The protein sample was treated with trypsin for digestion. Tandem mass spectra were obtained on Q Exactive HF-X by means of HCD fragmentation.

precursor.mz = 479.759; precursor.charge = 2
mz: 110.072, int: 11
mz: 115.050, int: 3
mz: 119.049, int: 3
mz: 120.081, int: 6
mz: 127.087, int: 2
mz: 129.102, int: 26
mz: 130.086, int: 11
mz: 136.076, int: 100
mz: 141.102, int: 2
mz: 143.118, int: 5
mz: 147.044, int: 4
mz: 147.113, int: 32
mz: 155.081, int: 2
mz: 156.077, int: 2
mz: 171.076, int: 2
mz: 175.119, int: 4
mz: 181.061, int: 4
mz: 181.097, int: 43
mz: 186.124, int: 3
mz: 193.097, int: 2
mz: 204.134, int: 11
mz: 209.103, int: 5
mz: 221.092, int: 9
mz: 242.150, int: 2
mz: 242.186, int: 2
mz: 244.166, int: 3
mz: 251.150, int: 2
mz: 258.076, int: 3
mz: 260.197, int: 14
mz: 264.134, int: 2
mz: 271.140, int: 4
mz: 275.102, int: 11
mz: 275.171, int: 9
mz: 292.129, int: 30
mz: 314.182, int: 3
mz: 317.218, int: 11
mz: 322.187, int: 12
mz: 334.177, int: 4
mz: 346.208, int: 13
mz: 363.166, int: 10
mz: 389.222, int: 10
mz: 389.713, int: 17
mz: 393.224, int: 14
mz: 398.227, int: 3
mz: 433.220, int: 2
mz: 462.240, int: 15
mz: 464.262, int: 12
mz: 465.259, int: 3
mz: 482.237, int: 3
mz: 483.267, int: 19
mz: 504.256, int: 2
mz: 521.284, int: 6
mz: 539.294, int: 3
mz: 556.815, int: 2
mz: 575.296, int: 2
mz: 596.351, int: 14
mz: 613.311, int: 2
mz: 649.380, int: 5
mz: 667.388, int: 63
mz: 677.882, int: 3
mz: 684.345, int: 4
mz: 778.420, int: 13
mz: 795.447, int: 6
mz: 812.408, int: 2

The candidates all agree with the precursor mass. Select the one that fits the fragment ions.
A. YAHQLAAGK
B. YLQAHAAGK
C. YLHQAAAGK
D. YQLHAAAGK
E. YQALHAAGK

Answer: E

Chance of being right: 99%
What each peak is:
H immonium	110.072
y1-H2O	129.102
y1-NH3	130.086
Y immonium	136.076
y1	147.113
y2-H2O	186.124
y2	204.134
internal HA	209.103
internal LH	251.150
a2	264.134
b2-NH3	275.102
y3	275.171
b2	292.129
internal ALH	322.187
y4	346.208
b3	363.166
y8-NH3++	389.713
internal ALHA	393.224
y8++	398.227
y5	483.267
y6	596.351
b5	613.311
y7	667.388
b6	684.345
y8-NH3	778.420
y8	795.447
b8	812.408